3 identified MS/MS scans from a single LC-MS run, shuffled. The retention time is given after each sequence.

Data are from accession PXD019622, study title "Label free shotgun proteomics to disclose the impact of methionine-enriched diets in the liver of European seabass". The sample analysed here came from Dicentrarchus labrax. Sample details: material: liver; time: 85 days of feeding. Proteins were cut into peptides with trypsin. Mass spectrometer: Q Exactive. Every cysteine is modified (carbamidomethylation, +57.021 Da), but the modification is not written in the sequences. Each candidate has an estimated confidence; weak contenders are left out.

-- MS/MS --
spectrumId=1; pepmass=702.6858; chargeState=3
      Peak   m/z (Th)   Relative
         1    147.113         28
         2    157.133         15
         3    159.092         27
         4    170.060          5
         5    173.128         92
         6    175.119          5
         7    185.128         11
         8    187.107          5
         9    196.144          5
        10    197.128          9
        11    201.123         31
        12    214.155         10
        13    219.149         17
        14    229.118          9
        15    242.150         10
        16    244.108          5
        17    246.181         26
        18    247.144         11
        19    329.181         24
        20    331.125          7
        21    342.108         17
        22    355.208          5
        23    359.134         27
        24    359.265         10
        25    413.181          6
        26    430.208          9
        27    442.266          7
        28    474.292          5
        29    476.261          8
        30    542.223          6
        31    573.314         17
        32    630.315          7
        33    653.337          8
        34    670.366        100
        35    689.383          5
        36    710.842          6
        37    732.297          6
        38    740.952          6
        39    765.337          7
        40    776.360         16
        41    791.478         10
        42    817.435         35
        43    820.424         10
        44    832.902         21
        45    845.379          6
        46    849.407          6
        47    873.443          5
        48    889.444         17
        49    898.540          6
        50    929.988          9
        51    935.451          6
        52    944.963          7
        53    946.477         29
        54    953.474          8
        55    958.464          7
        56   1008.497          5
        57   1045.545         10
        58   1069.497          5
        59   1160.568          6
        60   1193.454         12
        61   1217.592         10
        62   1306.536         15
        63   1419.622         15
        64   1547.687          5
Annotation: 147.11: y1, 173.13: a2, 201.12: b2, 246.18: y2, 329.18: b3, 331.13: SQD internal, 359.27: y3, 442.27: b4, 474.29: y4, 689.38: y6, 710.84: y12(2+), 776.36: y13(2+), 820.42: y7, 832.90: y14(2+), 889.44: y15(2+), 935.45: y8, 944.96: y16-17(2+), 953.47: y16(2+)
Putative peptide: SLQLLMDRVDDMSQDIVK
Probability: 90%
Likely interfering peptide: WGDVEFPPPFGR/2 at m/z 702.34, with 175.12: y1, 244.11: b2, 359.13: b3, 476.26: y4, 573.31: y5, 670.37: y6, 817.44: y7, 946.48: y8, 1045.55: y9, 1160.57: y10, 1217.59: y11
Retention time: 125.9 min

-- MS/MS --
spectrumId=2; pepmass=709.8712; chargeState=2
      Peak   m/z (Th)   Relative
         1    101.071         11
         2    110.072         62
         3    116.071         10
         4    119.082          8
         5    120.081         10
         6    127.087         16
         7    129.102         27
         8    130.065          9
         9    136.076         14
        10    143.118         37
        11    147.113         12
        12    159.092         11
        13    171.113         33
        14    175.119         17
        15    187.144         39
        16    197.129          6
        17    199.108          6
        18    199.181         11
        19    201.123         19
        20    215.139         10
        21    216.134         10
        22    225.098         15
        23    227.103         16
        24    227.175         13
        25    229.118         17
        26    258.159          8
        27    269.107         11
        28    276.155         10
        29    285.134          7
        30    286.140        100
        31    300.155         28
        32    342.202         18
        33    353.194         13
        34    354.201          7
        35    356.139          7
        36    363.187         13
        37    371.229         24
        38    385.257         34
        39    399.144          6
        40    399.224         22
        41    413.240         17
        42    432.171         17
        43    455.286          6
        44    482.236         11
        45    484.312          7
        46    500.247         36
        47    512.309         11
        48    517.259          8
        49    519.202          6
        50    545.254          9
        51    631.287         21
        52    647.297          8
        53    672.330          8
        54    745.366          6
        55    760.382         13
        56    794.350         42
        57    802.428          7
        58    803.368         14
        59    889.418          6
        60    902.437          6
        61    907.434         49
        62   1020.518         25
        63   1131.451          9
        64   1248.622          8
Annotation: 110.07: Imm-H, 136.08: Imm-Y, 143.12: a2, 171.11: b2, 199.18: LL-28 internal, 201.12: DL-28 internal, 216.13: SK internal, 225.10: HS internal, 227.18: LL internal, 229.12: DL internal, 269.11: MH internal, 276.16: y2, 286.14: b3, 300.16: ADL internal, 342.20: DLL internal, 353.19: HSK internal, 356.14: MHS internal, 363.19: y3, 371.23: a4, 399.22: b4, 413.24: ADLL internal, 432.17: YMH internal, 455.29: DLLL internal, 482.24: y4-18, 484.31: a5, 500.25: y4, 512.31: b5, 519.20: YMHS internal, 545.25: LYMH internal, 631.29: y5, 794.35: y6, 889.42: y7-18, 907.43: y7, 1020.52: y8, 1248.62: y10
Putative peptide: VADLLLYMHSKE
Probability: 99%
Retention time: 81.7 min

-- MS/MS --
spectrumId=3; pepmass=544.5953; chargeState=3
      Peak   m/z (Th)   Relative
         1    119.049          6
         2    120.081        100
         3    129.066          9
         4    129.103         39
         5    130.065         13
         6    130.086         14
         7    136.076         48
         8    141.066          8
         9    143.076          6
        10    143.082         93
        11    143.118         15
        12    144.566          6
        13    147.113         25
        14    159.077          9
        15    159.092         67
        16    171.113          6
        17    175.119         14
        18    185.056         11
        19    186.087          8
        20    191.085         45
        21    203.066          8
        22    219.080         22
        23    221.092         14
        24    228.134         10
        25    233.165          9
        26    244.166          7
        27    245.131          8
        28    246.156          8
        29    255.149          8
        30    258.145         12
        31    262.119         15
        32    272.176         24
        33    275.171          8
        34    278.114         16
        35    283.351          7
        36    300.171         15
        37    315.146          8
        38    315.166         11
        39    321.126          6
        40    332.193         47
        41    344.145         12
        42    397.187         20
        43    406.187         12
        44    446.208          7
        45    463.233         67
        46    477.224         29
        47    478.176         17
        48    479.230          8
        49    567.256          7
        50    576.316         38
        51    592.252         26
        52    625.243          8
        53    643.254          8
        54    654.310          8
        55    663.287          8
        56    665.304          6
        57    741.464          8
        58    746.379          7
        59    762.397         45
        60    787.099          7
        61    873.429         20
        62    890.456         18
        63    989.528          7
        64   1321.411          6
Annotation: 120.08: Imm-F, 129.10: y1-18, 130.09: y1-17, 136.08: Imm-Y, 147.11: y1, 159.09: Imm-W, 186.09: GQ internal, 191.09: a2, 219.08: b2, 221.09: YG internal, 228.13: VQ internal, 245.13: IM internal, 258.15: y2-17, 262.12: GGF internal, 272.18: WI-28 internal, 275.17: y2, 278.11: YGG internal, 300.17: WI internal, 315.15: QW internal, 315.17: y3-17, 332.19: y3, 446.21: y4-17, 463.23: y4, 478.18: b5-18, 576.32: y5, 625.24: b6-18, 643.25: b6, 762.40: y6, 873.43: y7-17, 890.46: y7, 989.53: y8
Putative peptide: SMYGGFVQWIMGQK
Probability: 99%
Retention time: 144.8 min